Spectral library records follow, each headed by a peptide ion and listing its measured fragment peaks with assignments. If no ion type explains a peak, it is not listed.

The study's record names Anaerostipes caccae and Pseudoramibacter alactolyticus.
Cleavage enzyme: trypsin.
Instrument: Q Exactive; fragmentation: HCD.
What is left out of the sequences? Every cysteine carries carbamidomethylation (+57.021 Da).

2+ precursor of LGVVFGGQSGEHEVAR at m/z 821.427
120.080	9	F immonium
175.118	15	y1+
247.146	10	VF internal
270.181	40	b3+
341.253	11	a4+
369.251	18	b4+
611.328	15	y5+
884.426	22	y8+
1012.476	15	y9+
1069.503	26	y10+
1126.517	100	y11+
1273.591	92	y12+
1372.666	15	y13+
Probability: 0.90

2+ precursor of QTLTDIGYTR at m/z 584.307
84.045	15	Q-NH3 immonium
86.097	100	L/I immonium
101.071	16	a1+
136.075	14	Y immonium
175.121	18	y1+
187.144	9	TL-CO internal
197.128	6	TL-H2O internal
202.119	10	a2+
212.103	23	b2-H2O+
213.087	5	b2-NH3+
215.139	7	TL internal
230.113	12	b2+
259.141	7	y2-NH3+
276.166	5	y2+
312.156	6	LTD-H2O internal
325.186	8	b3-H2O+
326.170	6	b3-NH3+
330.166	4	LTD internal
427.219	10	b4-NH3+
439.230	7	y3+
496.252	48	y4+
541.257	7	b5-H2O+
575.298	46	precursor-H2O++
609.336	59	y5+
724.364	36	y6+
825.411	44	y7+
938.496	41	y8+
Probability: 0.99

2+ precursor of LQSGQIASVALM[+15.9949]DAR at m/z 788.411
175.119	53	y1+
242.150	64	b2+
246.156	52	y2+
273.119	51	QSG internal
329.183	41	b3+
386.209	24	b4+
628.340	30	y6-CH4SO+
692.350	62	y6+
878.439	62	y8+
885.482	99	y9-CH4SO+
949.478	100	y9+
998.558	48	y10-CH4SO+
1062.567	40	y10+
1334.661	90	y13+
Probability: 0.99

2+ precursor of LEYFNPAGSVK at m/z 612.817
86.097	100	L/I immonium
102.056	9	E immonium
120.081	31	F immonium
129.103	31	y1-H2O+
130.087	8	y1-NH3+
136.076	43	Y immonium
147.113	31	y1+
215.139	40	a2+
216.099	5	AGS internal
243.134	35	b2+
313.151	5	PAGS internal
390.235	5	y4+
406.197	8	b3+
558.327	31	y6+
672.364	20	y7+
819.440	17	y8+
982.500	24	y9+
Probability: 0.99

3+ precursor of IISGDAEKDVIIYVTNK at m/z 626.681
129.102	34	y1-H2O+
136.076	28	Y immonium
147.113	13	y1+
199.181	100	a2+
227.175	28	b2+
244.130	11	y2-NH3+
260.088	12	SGD internal
261.156	26	y2+
362.204	39	y3+
461.272	23	y4+
624.334	38	y5+
696.893	7	y12++
737.424	32	y6+
782.917	8	y14++
817.925	8	y15-NH3++
826.430	65	y15++
850.514	13	y7+
882.978	11	y16++
929.455	13	b9+
1028.527	43	b10+
1064.609	13	y9+
1141.608	15	b11+
Probability: 0.99